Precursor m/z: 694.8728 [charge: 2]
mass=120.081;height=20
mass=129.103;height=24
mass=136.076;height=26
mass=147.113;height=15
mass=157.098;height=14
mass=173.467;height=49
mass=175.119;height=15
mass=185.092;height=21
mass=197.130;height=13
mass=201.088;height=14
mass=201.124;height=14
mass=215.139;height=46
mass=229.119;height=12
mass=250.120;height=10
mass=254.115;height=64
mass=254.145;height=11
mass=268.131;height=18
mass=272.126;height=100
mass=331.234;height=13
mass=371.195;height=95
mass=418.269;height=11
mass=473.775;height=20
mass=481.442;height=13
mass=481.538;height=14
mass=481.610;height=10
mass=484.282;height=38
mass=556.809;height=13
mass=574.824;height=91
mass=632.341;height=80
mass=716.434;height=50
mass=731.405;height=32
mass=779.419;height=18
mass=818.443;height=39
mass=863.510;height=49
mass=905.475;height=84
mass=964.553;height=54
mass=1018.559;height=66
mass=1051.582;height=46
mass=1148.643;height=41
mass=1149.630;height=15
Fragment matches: 175.119: y1; 197.130: internal VP; 201.088: b2; 201.124: internal LS; 254.115: b3-H2O; 272.126: b3; 371.195: b4; 484.282: b5; 632.341: y6; 731.405: y7; 818.443: y8; 905.475: y9; 1018.559: y10
Rank 1: [Acetyl]-ASAVLSSVPTTASR
Posterior probability: 0.99
PTMs: acetylation on the N-terminus
Monoisotopic mass: 1387.7307 Da
Share of listed intensity explained: 48%
Protein: G kinase-anchoring protein 1 (GKAP1, Q5VSY0)

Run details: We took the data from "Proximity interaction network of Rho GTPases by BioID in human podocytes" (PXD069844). Sample species: Homo sapiens. Experimental condition: material: immortalized podocytes, streptavidin pulldown; treatment: BioID bait Rac1; genotype: wild type. The proteins had been digested by trypsin. Source instrument: Orbitrap Fusion.